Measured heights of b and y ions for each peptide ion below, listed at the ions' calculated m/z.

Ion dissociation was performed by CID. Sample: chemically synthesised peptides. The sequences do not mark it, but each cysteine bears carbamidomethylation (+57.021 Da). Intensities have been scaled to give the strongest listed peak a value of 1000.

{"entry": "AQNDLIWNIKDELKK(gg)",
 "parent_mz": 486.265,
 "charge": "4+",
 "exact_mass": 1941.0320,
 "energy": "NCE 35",
 "x": [644.356,581.653,757.440,700.898,429.907,598.825,542.257,200.103,551.317,543.638,814.954,655.341,720.859,429.173,505.296,251.671,437.753,656.338,624.339,261.156,314.146,389.251,494.295,746.404,367.880,502.335],
 "relInt": [1000,580,260,220,210,160,140,130,120,80,80,60,60,50,50,40,40,40,30,20,20,20,20,20,10,10],
 "ion": ["y9 2+","y13 3+","y11 2+","y10 2+","y9 3+","b10 2+","b5","b2","y8 2+","y12 3+","y12 2+","b6","b12 2+","b4","y11 3+","y3 2+","y6 2+","b11 2+","y14 3+","y1","b3","y2","y7 2+","y5","y8 3+","y3"]}

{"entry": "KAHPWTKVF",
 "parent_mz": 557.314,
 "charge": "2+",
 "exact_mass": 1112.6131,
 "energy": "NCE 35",
 "x": [474.774,777.429,337.198,849.473,425.240,457.748,721.378,265.155,914.488,493.266,494.297,985.525,200.139,393.250,620.330,680.377,166.086,389.218,948.541],
 "relInt": [1000,310,200,170,120,120,70,60,60,50,40,40,30,30,30,30,20,20,20],
 "ion": ["b8 2+","y6","b3","b7","b7 2+","y7 2+","b6","y2","y7","y8 2+","y4","y8","b2","y3","b5","y5","y1","y6 2+","b8"]}

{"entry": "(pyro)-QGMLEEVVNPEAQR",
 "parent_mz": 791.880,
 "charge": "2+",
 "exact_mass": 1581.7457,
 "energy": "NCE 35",
 "x": [714.353,869.407,600.310,770.339,813.421,671.271,912.490,542.228,1041.532,707.853,983.450,374.215,413.185,642.333,736.364,1170.575,303.178,503.257,1209.546,1280.583,1408.641],
 "relInt": [1000,750,660,590,270,220,120,110,100,80,80,50,50,40,30,30,20,20,20,20,20],
 "ion": ["y6","b8","y5","b7","y7","b6","y8","b5","y9","y12 2+","b9","y3","b4","y11 2+","y13 2+","y10","y2","y4","b11","b12","b13"]}

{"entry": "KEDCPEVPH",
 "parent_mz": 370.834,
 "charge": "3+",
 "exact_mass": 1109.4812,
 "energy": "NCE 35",
 "x": [289.650,533.202,352.198,380.153,156.077,253.130,578.293,481.241,267.105,429.687,315.631,258.145,759.298,427.179,241.124,373.172,478.213,176.603,491.700,630.255],
 "relInt": [1000,840,720,560,290,290,210,180,130,110,70,60,40,30,20,20,20,10,10,10],
 "ion": ["y5 2+","b4","y3","b6 2+","y1","y2","y5","y4","b4 2+","b7 2+","b5 2+","b2","b6","y7 2+","y4 2+","b3","b8 2+","y3 2+","y8 2+","b5"]}

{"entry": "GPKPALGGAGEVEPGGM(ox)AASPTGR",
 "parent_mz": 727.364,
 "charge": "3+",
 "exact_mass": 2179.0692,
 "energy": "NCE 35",
 "x": [509.243,1017.478,1163.605,517.273,582.306,430.241,875.925,832.409,573.764,659.347,588.310,1146.521,1034.563,564.350,796.891,935.495,761.372,949.457,468.251,806.452,863.404,920.425,283.176,623.298,630.833,226.137,451.266,678.393,687.854,749.430,808.870,865.412,403.695,621.372,716.330,974.975,1245.589],
 "relInt": [1000,560,360,210,200,160,160,150,110,110,100,90,80,70,60,60,50,50,40,40,40,40,30,30,30,20,20,20,20,20,20,20,10,10,10,10,10],
 "ion": ["y11 2+","y11","b13","y5","b13 2+","y4","b20 2+","b19 2+","y12 2+","y7","y6","y12","b12","b6","b18 2+","b11","b17 2+","y21 2+","b11 2+","b10","y9","y10","b3","y13 2+","b14 2+","b5 2+","b5","b8","b16 2+","b9","y18 2+","y19 2+","y8 2+","b7","y15 2+","b22 2+","y13"]}

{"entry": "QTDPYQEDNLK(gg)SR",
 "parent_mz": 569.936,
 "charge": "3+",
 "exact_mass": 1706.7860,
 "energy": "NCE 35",
 "x": [682.334,552.276,504.289,739.847,262.151,488.246,423.725,846.443,731.416,617.373,633.807,366.212,309.190,975.485,252.648,605.257,733.315,230.114,723.828,790.371,175.119,345.140,862.358,977.385,1091.428,442.193,1103.544,1204.512],
 "relInt": [1000,830,710,470,410,410,310,250,210,190,180,160,150,120,100,80,70,60,40,40,30,30,30,30,30,20,10,10],
 "ion": ["y10 2+","y8 2+","y3","y11 2+","y2","y7 2+","y6 2+","y6","y5","y4","y9 2+","y5 2+","y4 2+","y7","y3 2+","b5","b6","b2","b11 2+","y12 2+","y1","b3","b7","b8","b9","b4","y8","b10"]}

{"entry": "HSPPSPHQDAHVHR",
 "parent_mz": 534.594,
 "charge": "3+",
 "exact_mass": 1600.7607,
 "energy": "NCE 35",
 "x": [689.342,225.098,732.858,492.220,640.816,734.369,548.305,619.342,714.332,411.246,431.718,434.707,312.178,645.802],
 "relInt": [1000,160,160,40,40,40,30,30,30,20,20,20,10,10],
 "ion": ["y12 2+","b2","y13 2+","b9 2+","y11 2+","y6","y4","y5","b13 2+","y3","y7 2+","b8 2+","y2","b12 2+"]}

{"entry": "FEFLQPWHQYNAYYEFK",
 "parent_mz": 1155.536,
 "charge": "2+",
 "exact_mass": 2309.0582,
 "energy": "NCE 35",
 "x": [1645.743,1017.481,1362.611,1225.552,823.375,1724.786,1097.494,934.430,424.187,943.947,1561.722,1887.849,1085.520,586.287,665.329,1213.579,1376.642,749.350,820.388,537.271,1008.949,1082.484,1490.685,1548.691,681.809,1773.802,423.224,862.896,887.405,948.461,1886.886,745.846,781.365],
 "relInt": [1000,330,170,150,140,140,130,110,100,90,90,90,80,70,70,70,70,60,60,50,50,50,50,50,30,30,20,20,20,20,20,10,10],
 "ion": ["y12","y15 2+","y10","y9","y12 2+","b13","y8","y7","b3","y14 2+","b12","b14","b8","y4","b5","b9","b10","y5","y6","b4","b15 2+","b16 2+","b11","y11","y10 2+","y13","y3","b13 2+","y13 2+","b7","y14","b11 2+","b12 2+"]}

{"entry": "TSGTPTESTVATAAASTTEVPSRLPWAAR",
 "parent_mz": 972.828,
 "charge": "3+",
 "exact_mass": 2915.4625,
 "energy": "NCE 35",
 "x": [1285.664,856.958,1122.093,961.447,1186.614,1237.138,892.476,943.000,1078.577,1364.699,978.518,1028.053,785.920,527.301,821.439,956.542,347.156,691.881,742.404,1102.537,1152.664,1159.079,1275.606,1433.675,674.299,862.379,1204.569,1207.606,1336.188,1371.683],
 "relInt": [1000,210,180,150,120,100,90,80,80,80,60,60,40,30,30,30,20,20,20,20,20,20,20,20,10,10,10,10,10,10],
 "ion": ["y25 2+","y16 2+","y22 2+","b10","y23 2+","y24 2+","y17 2+","y18 2+","y21 2+","y27 2+","y19 2+","y20 2+","y14 2+","y9 2+","y15 2+","y8","b4","y12 2+","y13 2+","b23 2+","y10","b24 2+","b14","b16","b7","b9","b13","b25 2+","y26 2+","b28 2+"]}

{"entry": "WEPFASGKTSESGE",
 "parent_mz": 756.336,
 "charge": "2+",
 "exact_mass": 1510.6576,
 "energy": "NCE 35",
 "x": [598.775,1196.543,881.385,952.422,316.129,794.353,631.287,718.320,560.250,1004.484,682.810,1099.490,1220.558,654.299,292.114,609.236,737.331,663.296,903.436,1091.516,502.745,775.341],
 "relInt": [1000,640,190,170,160,120,90,70,60,60,50,50,50,40,30,30,30,20,20,20,10,10],
 "ion": ["y12 2+","y12","y9","y10","b2","y8","b5","b6","b4","b9","b13 2+","y11","b11","b12 2+","y3","y6","y7","y13 2+","b8","b10","b9 2+","b7"]}

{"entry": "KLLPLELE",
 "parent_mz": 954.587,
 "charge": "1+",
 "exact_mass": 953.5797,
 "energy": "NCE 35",
 "x": [600.324,807.534,694.450,713.408,565.407,355.270,826.492,390.187,452.323],
 "relInt": [1000,810,490,280,80,30,30,20,20],
 "ion": ["y5","b7","b6","y6","b5","b3","y7","y3","b4"]}